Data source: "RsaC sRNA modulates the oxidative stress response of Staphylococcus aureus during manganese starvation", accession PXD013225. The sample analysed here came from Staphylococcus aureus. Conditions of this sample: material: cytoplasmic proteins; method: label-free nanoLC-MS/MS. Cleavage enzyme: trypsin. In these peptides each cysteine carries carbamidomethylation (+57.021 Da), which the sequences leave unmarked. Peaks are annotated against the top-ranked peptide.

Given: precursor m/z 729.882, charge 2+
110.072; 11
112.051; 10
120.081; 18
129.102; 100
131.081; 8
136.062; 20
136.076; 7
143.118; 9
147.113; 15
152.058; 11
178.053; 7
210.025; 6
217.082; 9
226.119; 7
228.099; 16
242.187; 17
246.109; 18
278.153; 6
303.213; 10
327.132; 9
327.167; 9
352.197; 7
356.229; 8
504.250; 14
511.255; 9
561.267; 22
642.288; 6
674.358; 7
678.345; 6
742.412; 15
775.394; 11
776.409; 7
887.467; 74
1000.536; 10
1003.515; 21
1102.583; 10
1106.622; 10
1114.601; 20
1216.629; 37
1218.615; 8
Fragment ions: 147.113 (y_1 +K), 887.467 (y_8), 1000.536 (y_9 +L), 1114.601 (y_10 +N), 246.109 (b_3 +SGT), 129.102 (y_1-H2O), 228.099 (b_3-H2O), 327.167 (b_4-H2O), 327.132 (internal-PND), 511.255 (internal-PNDIA), 642.288 (internal-PNDIAM)
Hits: {"SGTVNLPNDIAMVK": 0.90}
Modified residues: none
Matched intensity: 46%
Backbone bonds with an ion: 5 of 13
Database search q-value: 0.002
Observed mass: 1457.749 Da
Order not fixed by the main ion series: S1-T3, P7-V13
Looks chimeric with: LKNVDITLGPEMK (2+, m/z 729.40): 242.187 (b_2), 278.153 (y_2), 356.229 (b_3), 504.250 (y_4), 561.267 (y_5), 674.358 (y_6), 1003.515 (y_9), 1102.583 (y_10), 1216.629 (y_11)